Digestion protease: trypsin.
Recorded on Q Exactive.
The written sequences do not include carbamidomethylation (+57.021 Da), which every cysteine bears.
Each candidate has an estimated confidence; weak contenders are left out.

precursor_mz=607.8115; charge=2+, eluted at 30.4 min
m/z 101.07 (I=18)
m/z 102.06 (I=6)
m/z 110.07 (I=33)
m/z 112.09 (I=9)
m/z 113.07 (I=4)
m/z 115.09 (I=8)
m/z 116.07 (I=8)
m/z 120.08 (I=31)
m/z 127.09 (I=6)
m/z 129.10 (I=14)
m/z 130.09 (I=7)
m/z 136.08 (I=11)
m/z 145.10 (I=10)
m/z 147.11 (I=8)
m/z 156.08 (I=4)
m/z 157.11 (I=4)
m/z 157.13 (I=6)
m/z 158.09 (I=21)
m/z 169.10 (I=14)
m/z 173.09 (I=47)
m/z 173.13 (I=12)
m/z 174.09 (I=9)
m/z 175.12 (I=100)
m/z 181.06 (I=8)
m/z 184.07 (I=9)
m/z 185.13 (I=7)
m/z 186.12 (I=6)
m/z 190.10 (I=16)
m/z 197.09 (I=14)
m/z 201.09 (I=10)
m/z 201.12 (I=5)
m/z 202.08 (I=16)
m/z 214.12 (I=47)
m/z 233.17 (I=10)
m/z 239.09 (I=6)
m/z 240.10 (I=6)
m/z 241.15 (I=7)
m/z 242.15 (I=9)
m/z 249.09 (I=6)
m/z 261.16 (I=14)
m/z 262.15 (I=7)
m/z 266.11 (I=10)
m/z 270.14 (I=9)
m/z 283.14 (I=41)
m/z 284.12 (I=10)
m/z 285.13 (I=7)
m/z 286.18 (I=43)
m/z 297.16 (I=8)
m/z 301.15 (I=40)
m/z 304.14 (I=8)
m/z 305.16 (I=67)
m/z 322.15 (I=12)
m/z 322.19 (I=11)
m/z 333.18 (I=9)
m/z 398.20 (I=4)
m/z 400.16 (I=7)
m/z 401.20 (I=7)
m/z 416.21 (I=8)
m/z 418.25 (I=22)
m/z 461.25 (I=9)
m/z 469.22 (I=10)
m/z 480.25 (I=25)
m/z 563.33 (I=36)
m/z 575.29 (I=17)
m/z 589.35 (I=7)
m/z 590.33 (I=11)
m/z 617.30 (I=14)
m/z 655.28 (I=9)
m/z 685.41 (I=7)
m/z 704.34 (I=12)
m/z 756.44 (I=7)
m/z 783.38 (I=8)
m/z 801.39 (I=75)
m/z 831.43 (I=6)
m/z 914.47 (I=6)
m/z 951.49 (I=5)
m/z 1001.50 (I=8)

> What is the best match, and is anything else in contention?
VNSLPSHFGEK
ID confidence: firm
Runners-up: none close

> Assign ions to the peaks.
m/z 147.11: y1
m/z 333.18: y3
m/z 480.25: y4
m/z 617.30: y5
m/z 704.34: y6
m/z 801.39: y7
m/z 401.20: y7²⁺
m/z 914.47: y8
m/z 1001.50: y9
m/z 214.12: b2
m/z 301.15: b3
m/z 129.10: y1-H2O
m/z 130.09: y1-NH3
m/z 783.38: y7-H2O
m/z 197.09: b2-NH3
m/z 283.14: b3-H2O
m/z 284.12: b3-NH3
m/z 186.12: a2
m/z 304.14: internal-PSH-H2O
m/z 322.15: internal-PSH
m/z 469.22: internal-PSHF
m/z 655.28: internal-PSHFGE
m/z 102.06: imm E
m/z 110.07: imm H
m/z 120.08: imm F

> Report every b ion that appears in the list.
b2 and b3.

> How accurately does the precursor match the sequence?
theoretical_mz=607.8118; error=-0.6 ppm.